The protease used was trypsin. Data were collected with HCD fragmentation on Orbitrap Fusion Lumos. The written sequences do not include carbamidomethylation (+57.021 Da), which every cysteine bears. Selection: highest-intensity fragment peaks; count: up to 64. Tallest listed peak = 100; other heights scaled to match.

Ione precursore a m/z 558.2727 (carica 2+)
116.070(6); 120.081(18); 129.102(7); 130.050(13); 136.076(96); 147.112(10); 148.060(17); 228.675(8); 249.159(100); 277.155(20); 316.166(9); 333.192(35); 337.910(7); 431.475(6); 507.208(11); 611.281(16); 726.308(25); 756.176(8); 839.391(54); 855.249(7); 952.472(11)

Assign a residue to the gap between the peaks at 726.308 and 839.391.
Here the gap is 113.083, a match for leucine or isoleucine (L/I) with its residue mass of 113.084.

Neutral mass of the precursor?
M = (m/z − 1.00728) × 2 = 1114.531 Da.

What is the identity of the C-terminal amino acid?
Lysine [K].

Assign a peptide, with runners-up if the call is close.
YIIDYDWK
Estimated confidence: confident

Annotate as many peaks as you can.
y1: 147.112
y2: 333.192
y4: 611.281
y5: 726.308
y6: 839.391
y7: 952.472
b2: 277.155
y1-H2O: 129.102
y2-NH3: 316.166
a2: 249.159
int. IDYD: 507.208
Y immonium: 136.076

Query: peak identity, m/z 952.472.
m/z 952.472 corresponds to y7, i.e. the last 7 residues (IIDYDWK), charge 1+.

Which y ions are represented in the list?
y1, y2, y4, y5, y6 and y7.